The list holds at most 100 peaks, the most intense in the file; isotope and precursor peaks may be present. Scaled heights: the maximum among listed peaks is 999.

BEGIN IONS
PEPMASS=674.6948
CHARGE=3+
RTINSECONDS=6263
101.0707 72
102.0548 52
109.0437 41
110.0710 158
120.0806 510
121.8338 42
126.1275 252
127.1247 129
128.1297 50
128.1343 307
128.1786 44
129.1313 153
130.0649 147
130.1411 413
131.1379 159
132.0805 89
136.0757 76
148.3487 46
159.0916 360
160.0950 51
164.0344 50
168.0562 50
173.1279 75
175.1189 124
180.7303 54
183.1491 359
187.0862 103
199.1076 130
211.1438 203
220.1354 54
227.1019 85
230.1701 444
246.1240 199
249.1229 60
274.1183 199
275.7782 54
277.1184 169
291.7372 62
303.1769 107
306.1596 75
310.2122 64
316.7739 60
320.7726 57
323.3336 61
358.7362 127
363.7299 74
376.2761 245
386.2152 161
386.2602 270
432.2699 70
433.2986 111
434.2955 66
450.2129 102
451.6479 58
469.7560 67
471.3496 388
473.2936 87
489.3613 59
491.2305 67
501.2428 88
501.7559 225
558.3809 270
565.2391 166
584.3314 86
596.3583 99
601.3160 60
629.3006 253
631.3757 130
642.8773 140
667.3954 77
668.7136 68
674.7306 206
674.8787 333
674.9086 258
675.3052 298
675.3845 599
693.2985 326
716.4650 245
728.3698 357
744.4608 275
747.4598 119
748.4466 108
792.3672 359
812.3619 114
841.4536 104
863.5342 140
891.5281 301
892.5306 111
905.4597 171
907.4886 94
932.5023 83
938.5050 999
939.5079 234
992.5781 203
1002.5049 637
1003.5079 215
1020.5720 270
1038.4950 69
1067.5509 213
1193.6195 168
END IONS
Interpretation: LK(tmt)SWFEPLVQDM(ox)QR (99%)
Formula: C89[13C]4H145N22[15N]O25S
Theoretical neutral mass: 2021.0607 Da
Share of listed intensity explained: 61%
Cleavages seen: 12 of 13
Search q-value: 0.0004
Protein: Apolipoprotein E (NOP53, A0ABI7Y5R7)
Assignments: 175.1189 y1, 303.1769 y2, 450.2129 y3, 565.2391 y4, 693.2985 y5, 792.3672 y6, 905.4597 y7, 1002.5049 y8, 501.7559 y8^2, 471.3496 b2, 558.3809 b3, 744.4608 b4, 891.5281 b5, 1020.5720 b6, 386.2152 y3-64, 501.2428 y4-64, 274.1183 y4-18^2, 629.3006 y5-64, 728.3698 y6-64, 841.4536 y7-64, 938.5050 y8-64, 469.7560 y8-64^2, 1067.5509 y9-64, 363.7299 b4-18^2, 716.4650 a4, 863.5342 a5, 992.5781 a6, 310.2122 int(PLV), 631.3757 int(K(tmt)SW), 101.0707 Imm-Q, 102.0548 Imm-E, 120.0806 Imm-F, 159.0916 Imm-W, 230.1701 whole tag, 126.1275 reporter, 127.1247 reporter, 128.1297 reporter, 128.1343 reporter, 129.1313 reporter, 130.1411 reporter, 131.1379 reporter, 160.0950 Imm-W 13C, 892.5306 b5 13C, 939.5079 y8-64 13C, 1003.5079 y8 13C

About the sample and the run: The sample was taken from Felis catus. The sample: material: kidney medulla. Proteolysis: trypsin. Acquired on Orbitrap Fusion Lumos.